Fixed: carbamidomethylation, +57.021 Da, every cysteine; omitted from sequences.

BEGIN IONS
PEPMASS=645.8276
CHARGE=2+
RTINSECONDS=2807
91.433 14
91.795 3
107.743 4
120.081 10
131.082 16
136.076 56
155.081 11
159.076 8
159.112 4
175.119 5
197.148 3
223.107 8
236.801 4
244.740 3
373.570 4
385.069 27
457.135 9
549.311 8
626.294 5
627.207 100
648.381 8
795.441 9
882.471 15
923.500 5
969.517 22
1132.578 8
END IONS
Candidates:
#1 SAYSSFVNLFR (high, 99%)
Modified residues: none | Chemical formula: C60H87N15O17 | Calculated mass: 1289.6404 Da | Precursor mass error: +0.2 ppm | Explained intensity: 45% | Bonds covered: 7 of 10 | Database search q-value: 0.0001 | Protein: 1-phosphatidylinositol 3-phosphate 5-kinase (Pikfyve, Q9Z1T6) | Protein positions: 44-54 | Taxon: Mus musculus | Observed mass: 1289.641 Da
Fragment matches: [(120.081, "immonium F"), (131.082, "a2"), (136.076, "immonium Y"), (159.076, "b2"), (175.119, "y1"), (549.311, "y4"), (648.381, "y5"), (795.441, "y6"), (882.471, "y7"), (969.517, "y8"), (1132.578, "y9")]

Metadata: Biological source: Mus musculus. Sample conditions: strain: B16F10; material: cells; genotype: stable expression of TurboID-MFN2; extract: streptavidin pull-down of biotinylated proteins. Peptides were generated by digestion with trypsin. Spectra were recorded on Q Exactive using HCD fragmentation.